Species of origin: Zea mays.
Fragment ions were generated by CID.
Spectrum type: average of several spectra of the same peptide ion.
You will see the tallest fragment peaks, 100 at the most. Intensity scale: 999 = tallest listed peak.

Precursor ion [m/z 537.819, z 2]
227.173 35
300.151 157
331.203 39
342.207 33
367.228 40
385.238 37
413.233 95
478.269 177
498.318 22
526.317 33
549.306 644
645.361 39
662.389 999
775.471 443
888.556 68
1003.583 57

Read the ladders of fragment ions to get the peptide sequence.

Precursor at m/z 537.819 and 2+, hence neutral mass 1073.623 Da.

Stepping through the y ions from the C-terminus, beginning from water plus a proton (19.018):
y? 331.203: +312.185 = maybe R + R
y? 478.269: +147.066 = F
y? 549.306: +71.037 = A
y? 662.389: +113.083 = L/I
y? 775.471: +113.082 = L/I
y? 888.556: +113.085 = L/I
y? 1003.583: +115.027 = D
End of the y ladder to MH+: 71.05 = A

From the N-terminus, the b series, with one proton (1.007) as its origin:
b? 300.151: +299.144 = maybe L/I + W; order not shown
b? 413.233: +113.082 = L/I
b? 526.317: +113.084 = L/I

Result: ADLLLAF[312.185 Da], incomplete where a mass is shown. L is written for L/I.

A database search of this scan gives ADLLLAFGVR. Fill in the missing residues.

The gap of 312.185 is GVR, calculated 312.191.
Its calculated mass is 1073.623 Da, and the precursor gives 1073.623.

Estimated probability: 99%
Peak assignments: 227.173 = int. LL | 300.151 = b3 | 331.203 = y3 | 385.238 = a4 | 413.233 = b4 | 478.269 = y4 | 498.318 = a5 | 526.317 = b5 | 549.306 = y5 | 645.361 = y6-NH3 | 662.389 = y6 | 775.471 = y7 | 888.556 = y8 | 1003.583 = y9